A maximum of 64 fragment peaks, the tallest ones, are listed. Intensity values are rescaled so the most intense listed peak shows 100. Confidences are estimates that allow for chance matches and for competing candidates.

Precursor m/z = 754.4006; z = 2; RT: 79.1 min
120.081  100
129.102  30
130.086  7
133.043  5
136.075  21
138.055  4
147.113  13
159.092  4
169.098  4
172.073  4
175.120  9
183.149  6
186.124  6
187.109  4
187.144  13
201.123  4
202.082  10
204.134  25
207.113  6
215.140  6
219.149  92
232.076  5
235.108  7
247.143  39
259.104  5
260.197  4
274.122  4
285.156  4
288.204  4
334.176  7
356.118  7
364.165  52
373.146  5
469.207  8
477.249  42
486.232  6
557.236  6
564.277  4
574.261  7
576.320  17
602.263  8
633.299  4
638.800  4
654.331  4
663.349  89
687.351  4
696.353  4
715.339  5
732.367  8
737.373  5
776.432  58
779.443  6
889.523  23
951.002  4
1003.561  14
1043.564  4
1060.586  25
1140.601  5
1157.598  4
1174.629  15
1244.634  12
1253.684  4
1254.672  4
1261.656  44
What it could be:
1. VFSNGNLISVLC(+57.02)GK [99%]
Formula: C66H110N18O20S | Calculated mass: 1506.7864 Da | Precursor mass error: +0.1 ppm | Intensity explained: 83% | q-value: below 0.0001 | Source protein: Complement component 1, r subcomponent (A0A8P4KMZ6) | Taxon: Dicentrarchus labrax | Residues the ladder does not order: V1-F2
Assignments:
120.081 imm. F
129.102 y1-H2O
130.086 y1-NH3
133.043 imm. C(cam)
147.113 y1
172.073 NG internal
186.124 y2-H2O
187.109 y2-NH3
201.123 IS internal
202.082 SN internal
204.134 y2
207.113 FS-CO internal
219.149 a2
235.108 FS internal
247.143 b2
259.104 SNG internal
274.122 LC(+57.02) internal
285.156 GNL internal
334.176 b3
364.165 y3
373.146 SNGN internal
477.249 y4
576.320 y5
602.263 b6-NH3
663.349 y6
696.353 y13-NH3++
715.339 b7-NH3
732.367 b7
776.432 y7
889.523 y8
1003.561 y9
1043.564 y10-NH3
1060.586 y10
1157.598 y11-NH3
1174.629 y11
1244.634 y12-NH3
1261.656 y12

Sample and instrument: This one is from Dicentrarchus labrax. Serum proteins run briefly into SDS-PAGE, excised as a single band, trypsin digested; peptides separated by reverse-phase nanoLC (Vanquish Neo) and analysed label-free on an Orbitrap Exploris 480. Sample conditions: material: blood serum. The sample was digested using trypsin. MS used: Orbitrap Exploris 480.